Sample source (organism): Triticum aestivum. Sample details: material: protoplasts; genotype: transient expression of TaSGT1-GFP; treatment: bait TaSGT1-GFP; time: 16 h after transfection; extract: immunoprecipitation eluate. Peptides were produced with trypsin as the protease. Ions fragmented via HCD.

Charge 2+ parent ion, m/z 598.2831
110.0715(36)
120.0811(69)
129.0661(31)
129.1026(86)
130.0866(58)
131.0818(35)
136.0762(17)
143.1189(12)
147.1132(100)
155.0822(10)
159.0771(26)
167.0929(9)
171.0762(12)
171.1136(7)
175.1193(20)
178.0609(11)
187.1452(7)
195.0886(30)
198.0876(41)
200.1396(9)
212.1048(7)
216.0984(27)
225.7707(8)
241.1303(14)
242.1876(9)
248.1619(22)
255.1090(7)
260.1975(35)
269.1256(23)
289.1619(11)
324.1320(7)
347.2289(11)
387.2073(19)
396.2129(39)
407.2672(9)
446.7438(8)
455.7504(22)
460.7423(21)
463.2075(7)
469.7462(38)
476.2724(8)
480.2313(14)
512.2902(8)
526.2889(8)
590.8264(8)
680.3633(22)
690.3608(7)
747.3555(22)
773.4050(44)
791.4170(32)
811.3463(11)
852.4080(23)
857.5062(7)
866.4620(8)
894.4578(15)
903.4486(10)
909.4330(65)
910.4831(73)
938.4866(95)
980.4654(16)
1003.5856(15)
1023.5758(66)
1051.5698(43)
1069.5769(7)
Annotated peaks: 147.1132 y1; 248.1619 y2; 347.2289 y3; 476.2724 y4; 680.3633 y6; 852.4080 y8; 909.4330 y9; 980.4654 y10; 129.0661 b2; 216.0984 b3; 129.1026 y1-18; 130.0866 y1-17; 198.0876 b3-18; 269.1256 b4-18; 120.0811 immonium F
Peptide: GASAGGDGFEVTK [near certain]
Mods: none
Theoretical neutral mass: 1194.5517 Da
Precursor mass error: -0.0 ppm
Intensity explained: 38%
Cleavages seen: 9 of 12
Observed mass: 1194.552 Da